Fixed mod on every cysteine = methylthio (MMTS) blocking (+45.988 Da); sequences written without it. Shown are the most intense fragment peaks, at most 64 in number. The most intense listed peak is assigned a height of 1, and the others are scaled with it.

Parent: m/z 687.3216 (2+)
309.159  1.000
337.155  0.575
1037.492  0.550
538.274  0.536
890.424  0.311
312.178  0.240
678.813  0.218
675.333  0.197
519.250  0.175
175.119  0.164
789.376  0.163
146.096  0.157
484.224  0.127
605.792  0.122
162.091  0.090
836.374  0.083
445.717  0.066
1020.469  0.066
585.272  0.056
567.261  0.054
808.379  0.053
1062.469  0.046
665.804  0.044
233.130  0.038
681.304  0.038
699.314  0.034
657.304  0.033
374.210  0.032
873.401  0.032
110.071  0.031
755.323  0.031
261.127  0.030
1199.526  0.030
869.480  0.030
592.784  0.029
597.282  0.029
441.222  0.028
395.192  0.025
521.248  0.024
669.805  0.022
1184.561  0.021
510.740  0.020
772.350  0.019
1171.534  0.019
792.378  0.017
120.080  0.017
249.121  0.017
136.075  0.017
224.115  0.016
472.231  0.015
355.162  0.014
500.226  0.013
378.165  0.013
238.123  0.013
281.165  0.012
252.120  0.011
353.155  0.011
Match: [Delta:H(2)C(2)]-YFFTNHPEHR, high, 90%
Calculated mass: 1372.6313 Da; Mass error: -1.9 ppm; Matched intensity: 88%; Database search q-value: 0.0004; Residues whose order the peaks leave open: none
Peaks accounted for:
309.159  1.000 [a(2)]
337.155  0.575 [b(2)]
1037.492  0.550 [y(8)]
538.274  0.536 [y(4)]
890.424  0.311 [y(7)]
312.178  0.240 [y(2)]
678.813  0.218 [parent-NH3++]
675.333  0.197 [y(5)]
519.250  0.175 [y(8)++]
175.119  0.164 [y(1)]
789.376  0.163 [y(6)]
146.096  0.157 [unknown]
484.224  0.127 [b(3)]
605.792  0.122 [unknown]
162.091  0.090 [a(1)]
836.374  0.083 [b(6)]
445.717  0.066 [y(7)++]
1020.469  0.066 [y(8)-NH3]
585.272  0.056 [b(4)]
567.261  0.054 [b(4)-H2O]
808.379  0.053 [a(6)]
1062.469  0.046 [b(8)]
665.804  0.044 [unknown]
233.130  0.038 [unknown]
681.304  0.038 [b(5)-H2O]
699.314  0.034 [b(5)]
657.304  0.033 [unknown]
374.210  0.032 [unknown]
873.401  0.032 [y(7)-NH3]
110.071  0.031 [imm H]
755.323  0.031 [unknown]
261.127  0.030 [unknown]
1199.526  0.030 [b(9)]
869.480  0.030 [unknown]
592.784  0.029 [y(9)++]
597.282  0.029 [unknown]
441.222  0.028 [y(3)]
395.192  0.025 [y(6)++]
521.248  0.024 [y(4)-NH3]
669.805  0.022 [unknown]
1184.561  0.021 [y(9)]
510.740  0.020 [y(8)-NH3++]
772.350  0.019 [y(6)-NH3]
1171.534  0.019 [a(9)]
792.378  0.017 [unknown]
120.080  0.017 [imm F]
249.121  0.017 [int(FT)]
136.075  0.017 [imm Y]
224.115  0.016 [unknown]
472.231  0.015 [unknown]
355.162  0.014 [unknown]
500.226  0.013 [int(FTNH)]
378.165  0.013 [unknown]
238.123  0.013 [unknown]
281.165  0.012 [unknown]
252.120  0.011 [unknown]
353.155  0.011 [int(TNH)]

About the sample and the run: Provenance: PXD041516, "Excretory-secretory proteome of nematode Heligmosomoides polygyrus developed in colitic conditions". Sample organism: Heligmosomoides polygyrus bakeri. Proteins were subjected to digestion with trypsin. The instrument in this experiment was LTQ Orbitrap Elite.